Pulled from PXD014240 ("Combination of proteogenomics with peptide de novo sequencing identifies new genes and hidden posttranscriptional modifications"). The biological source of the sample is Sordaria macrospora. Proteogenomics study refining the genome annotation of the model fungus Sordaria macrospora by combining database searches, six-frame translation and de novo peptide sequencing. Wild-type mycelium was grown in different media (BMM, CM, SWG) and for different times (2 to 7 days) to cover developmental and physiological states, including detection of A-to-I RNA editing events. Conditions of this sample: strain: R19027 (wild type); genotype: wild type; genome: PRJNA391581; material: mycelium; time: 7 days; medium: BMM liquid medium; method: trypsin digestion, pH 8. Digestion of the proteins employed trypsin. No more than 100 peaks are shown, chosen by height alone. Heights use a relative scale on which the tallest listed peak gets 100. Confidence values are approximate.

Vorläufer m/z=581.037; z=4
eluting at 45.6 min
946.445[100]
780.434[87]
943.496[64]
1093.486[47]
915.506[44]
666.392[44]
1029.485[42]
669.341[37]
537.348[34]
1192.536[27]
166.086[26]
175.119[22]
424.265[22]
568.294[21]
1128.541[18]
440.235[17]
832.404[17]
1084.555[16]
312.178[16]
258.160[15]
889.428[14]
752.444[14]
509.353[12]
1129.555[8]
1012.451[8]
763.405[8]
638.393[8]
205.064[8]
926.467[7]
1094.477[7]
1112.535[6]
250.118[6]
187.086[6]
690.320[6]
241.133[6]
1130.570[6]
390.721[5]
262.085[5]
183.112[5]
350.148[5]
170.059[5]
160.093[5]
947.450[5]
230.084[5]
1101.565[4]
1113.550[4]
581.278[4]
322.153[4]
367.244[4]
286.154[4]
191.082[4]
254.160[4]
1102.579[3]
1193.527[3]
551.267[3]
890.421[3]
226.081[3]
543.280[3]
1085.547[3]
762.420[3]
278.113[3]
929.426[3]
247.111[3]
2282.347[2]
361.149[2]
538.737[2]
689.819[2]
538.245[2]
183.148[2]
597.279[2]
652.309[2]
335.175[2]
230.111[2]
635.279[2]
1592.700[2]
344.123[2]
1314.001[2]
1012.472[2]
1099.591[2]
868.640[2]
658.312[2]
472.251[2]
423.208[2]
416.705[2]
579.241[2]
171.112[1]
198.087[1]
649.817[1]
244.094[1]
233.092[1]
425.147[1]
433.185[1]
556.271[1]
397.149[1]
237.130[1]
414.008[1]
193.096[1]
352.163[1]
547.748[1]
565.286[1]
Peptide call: RPLGLENYWVM[Oxidation]GGYTQQHR (99%)
Cleavages seen: 17 of 18; From protein: Uncharacterized protein (SMACR_07351, A0A8S8ZNR5); Protein positions: 601-619; Organism: Sordaria macrospora; Neutral mass: 2320.119 Da; Order taken from the database: R1-P2
Marked peaks: 175.119 y(1) +R, 312.178 y(2) +H, 440.235 y(3) +Q, 568.294 y(4) +Q, 669.341 y(5) +T, 335.175 y(5)++, 832.404 y(6) +Y, 416.705 y(6)++, 889.428 y(7) +G, 946.445 y(8) +G, 1093.486 y(9) +M[Oxidation], 689.819 y(11)++ +WV, 254.160 b(2) +RP, 367.244 b(3) +L, 424.265 b(4) +G, 537.348 b(5) +L, 666.392 b(6) +E, 780.434 b(7) +N, 390.721 b(7)++, 943.496 b(8) +Y, 472.251 b(8)++, 565.286 b(9)++ +W, 423.208 y(3)-NH3, 551.267 y(4)-NH3, 929.426 y(8)-NH3, 1029.485 y(9)-CH4SO, 538.245 y(9)-H2O++, 538.737 y(9)-NH3++, 762.420 b(7)-H2O, 763.405 b(7)-NH3, 926.467 b(8)-NH3, 509.353 a(5), 638.393 a(6), 752.444 a(7), 915.506 a(8), 171.112 int(LG), 205.064 int(M[Oxidation]G), 226.081 int(EN-H2O), 230.111 int(TQ), 244.094 int(EN), 247.111 int(VM[Oxidation]), 250.118 int(NY-CO), 258.160 int(WV-CO), 262.085 int(M[Oxidation]GG), 278.113 int(NY), 286.154 int(WV), 322.153 int(YW-CO), 350.148 int(YW), 425.147 int(M[Oxidation]GGY), 947.450 y(8) 13C